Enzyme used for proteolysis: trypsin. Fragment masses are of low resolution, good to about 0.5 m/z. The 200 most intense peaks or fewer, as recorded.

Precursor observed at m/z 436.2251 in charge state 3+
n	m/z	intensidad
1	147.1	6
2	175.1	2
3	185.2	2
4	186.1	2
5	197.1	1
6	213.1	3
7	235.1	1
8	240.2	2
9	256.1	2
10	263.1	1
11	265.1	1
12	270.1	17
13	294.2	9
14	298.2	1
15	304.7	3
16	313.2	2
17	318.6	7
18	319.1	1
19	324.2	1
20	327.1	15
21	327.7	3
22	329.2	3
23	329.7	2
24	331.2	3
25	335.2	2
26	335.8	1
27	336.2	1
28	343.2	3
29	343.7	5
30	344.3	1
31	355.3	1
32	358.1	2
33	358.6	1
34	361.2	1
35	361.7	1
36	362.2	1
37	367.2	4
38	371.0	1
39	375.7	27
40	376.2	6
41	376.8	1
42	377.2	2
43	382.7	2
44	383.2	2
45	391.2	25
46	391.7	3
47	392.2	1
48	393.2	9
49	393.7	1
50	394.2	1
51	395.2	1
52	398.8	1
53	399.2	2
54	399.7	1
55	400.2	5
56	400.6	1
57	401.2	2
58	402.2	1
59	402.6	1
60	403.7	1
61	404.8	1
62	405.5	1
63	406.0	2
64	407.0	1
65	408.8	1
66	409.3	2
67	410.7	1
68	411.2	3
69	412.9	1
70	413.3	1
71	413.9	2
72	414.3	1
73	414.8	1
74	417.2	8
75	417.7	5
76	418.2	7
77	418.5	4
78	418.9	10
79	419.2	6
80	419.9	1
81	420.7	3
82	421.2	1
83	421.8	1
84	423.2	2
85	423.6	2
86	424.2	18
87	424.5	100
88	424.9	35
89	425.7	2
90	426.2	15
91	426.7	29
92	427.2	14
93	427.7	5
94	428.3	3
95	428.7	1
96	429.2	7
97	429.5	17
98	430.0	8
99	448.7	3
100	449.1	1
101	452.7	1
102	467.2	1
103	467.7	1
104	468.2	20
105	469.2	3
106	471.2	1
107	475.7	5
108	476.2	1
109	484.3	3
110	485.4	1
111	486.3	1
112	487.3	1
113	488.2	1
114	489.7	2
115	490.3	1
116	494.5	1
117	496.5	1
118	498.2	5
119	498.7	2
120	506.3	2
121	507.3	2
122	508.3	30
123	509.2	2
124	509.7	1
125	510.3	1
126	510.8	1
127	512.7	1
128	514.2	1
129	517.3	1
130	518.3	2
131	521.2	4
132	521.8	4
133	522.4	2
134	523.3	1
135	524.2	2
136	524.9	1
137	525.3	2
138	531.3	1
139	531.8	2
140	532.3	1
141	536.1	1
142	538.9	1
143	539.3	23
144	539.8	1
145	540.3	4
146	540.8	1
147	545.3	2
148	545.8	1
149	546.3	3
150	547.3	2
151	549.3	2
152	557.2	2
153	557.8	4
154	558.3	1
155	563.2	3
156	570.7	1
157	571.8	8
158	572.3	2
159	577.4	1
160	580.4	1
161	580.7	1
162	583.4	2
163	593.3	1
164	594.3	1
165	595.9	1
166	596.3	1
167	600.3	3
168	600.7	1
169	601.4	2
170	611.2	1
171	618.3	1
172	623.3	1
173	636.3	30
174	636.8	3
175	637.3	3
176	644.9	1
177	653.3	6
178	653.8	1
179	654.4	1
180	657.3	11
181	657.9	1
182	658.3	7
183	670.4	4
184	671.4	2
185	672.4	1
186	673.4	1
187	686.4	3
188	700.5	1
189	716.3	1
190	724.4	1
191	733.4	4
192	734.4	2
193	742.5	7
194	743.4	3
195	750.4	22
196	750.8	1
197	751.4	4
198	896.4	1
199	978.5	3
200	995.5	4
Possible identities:
#1 EKDLANQDVFK: 99%
PTMs: none | Matched intensity: 30% | Cleavages seen: 8 of 10 | Measured neutral mass: 1305.653 Da | Stretches of unproven order: E1-K2, D3-L4
Interpreted peaks:
- 147.1: y_1
- 270.1: b_5-H2O++
- 294.2: y_2
- 318.6: y_5++
- 327.1: b_6-H2O++
- 375.7: y_6++
- 391.2: b_7-H2O++
- 393.2: y_3
- 400.2: b_7++
- 411.2: y_7++
- 468.2: b_4-H2O or y_8++
- 508.3: y_4
- 509.2: y_4 iso1
- 525.3: y_9++
- 539.3: b_5-H2O
- 557.2: b_5
- 636.3: y_5
- 653.3: b_6-H2O
- 750.4: y_6
- 995.5: b_9-H2O